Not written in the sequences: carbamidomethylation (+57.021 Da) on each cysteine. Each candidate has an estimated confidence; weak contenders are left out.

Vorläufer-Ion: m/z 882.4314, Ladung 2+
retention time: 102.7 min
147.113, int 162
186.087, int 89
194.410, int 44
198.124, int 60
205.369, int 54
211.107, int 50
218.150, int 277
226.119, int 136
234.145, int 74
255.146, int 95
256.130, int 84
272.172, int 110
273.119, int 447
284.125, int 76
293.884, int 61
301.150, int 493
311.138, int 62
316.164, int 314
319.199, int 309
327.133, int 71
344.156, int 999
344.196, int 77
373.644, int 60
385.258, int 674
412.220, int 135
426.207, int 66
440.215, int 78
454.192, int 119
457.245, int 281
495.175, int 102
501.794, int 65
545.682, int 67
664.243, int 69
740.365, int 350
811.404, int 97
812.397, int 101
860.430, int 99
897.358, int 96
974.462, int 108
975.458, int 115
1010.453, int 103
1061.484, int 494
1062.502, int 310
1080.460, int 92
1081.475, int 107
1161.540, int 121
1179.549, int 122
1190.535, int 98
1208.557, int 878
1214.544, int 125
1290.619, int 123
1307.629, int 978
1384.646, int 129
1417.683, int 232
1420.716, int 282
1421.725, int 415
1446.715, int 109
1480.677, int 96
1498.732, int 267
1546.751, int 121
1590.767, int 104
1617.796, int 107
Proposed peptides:
  GTNAIVFSYGEVNATAK plus a sodium ion in place of a proton (+21.982 Da), site not determined, probability 90%
Protein: Large ribosomal subunit protein uL10 (rplJ, Q6MJ05)
Measured neutral mass: 1762.848 Da
Assigned peaks:
y1+	147.113
internal-NA	186.087
y2+	218.150
b3+	273.119
a4+	316.164
y3+	319.199
b4-NH3+	327.133
b4+	344.156
b5-NH3+	440.215
b5+	457.245
y8+	811.404
y9+	974.462
y9+ 13C	975.458
y10+	1061.484
b11+	1161.540
y11-H2O+	1190.535
y11+	1208.557
y12-NH3+	1290.619
y12+	1307.629
y13+	1420.716
y13+ 13C	1421.725

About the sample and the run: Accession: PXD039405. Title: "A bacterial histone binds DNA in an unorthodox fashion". Sample conditions: organism: Bdellovibrio bacteriovorus; material: cells; extract: whole cell extract; method: Q Exactive, HCD, 120 min gradient. Digested with trypsin. Peptides were fragmented with HCD.